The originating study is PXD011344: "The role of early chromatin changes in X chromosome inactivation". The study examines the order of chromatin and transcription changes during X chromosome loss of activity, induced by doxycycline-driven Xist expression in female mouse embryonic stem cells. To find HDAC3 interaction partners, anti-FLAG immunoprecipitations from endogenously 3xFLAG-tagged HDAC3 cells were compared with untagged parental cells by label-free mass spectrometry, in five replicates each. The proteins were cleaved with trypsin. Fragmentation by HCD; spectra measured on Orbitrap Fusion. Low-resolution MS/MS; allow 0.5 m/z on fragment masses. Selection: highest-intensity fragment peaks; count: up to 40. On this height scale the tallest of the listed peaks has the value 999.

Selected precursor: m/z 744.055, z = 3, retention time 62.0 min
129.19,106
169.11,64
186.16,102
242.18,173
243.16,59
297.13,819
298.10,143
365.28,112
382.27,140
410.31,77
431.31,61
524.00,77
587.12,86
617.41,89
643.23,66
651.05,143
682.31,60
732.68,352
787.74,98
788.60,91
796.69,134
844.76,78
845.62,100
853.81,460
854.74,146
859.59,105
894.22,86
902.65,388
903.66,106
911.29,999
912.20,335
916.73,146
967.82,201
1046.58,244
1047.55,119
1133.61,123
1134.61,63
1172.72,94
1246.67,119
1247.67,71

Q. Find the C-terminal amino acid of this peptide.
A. K, that is, lysine.

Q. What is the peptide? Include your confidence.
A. [-17.0265]-QGQIDNQYQSLLELGEKRK
Probability correct: 99%
Alternatives: none close

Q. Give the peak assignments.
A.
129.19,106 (y1-H2O)
169.11,64 (b2)
186.16,102 (?)
242.18,173 (?)
243.16,59 (?)
297.13,819 (b3)
298.10,143 (?)
365.28,112 (?)
382.27,140 (a4)
410.31,77 (b4)
431.31,61 (y3)
524.00,77 (?)
587.12,86 (y10++)
617.41,89 (y5)
643.23,66 (?)
651.05,143 (y11++)
682.31,60 (?)
732.68,352 (y12++)
787.74,98 (?)
788.60,91 (?)
796.69,134 (y13++)
844.76,78 (?)
845.62,100 (?)
853.81,460 (y14++)
854.74,146 (?)
859.59,105 (y7)
894.22,86 (?)
902.65,388 (?)
903.66,106 (?)
911.29,999 (y15++)
912.20,335 (?)
916.73,146 (?)
967.82,201 (y16++)
1046.58,244 (?)
1047.55,119 (?)
1133.61,123 (?)
1134.61,63 (?)
1172.72,94 (y10)
1246.67,119 (?)
1247.67,71 (?)

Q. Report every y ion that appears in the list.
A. y3, y5, y7, y10, y11, y12, y13, y14, y15 and y16.

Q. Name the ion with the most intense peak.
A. Assignment for m/z 911.29: y15++, i.e. the last 15 residues (DNQYQSLLELGEKRK), charge 2+.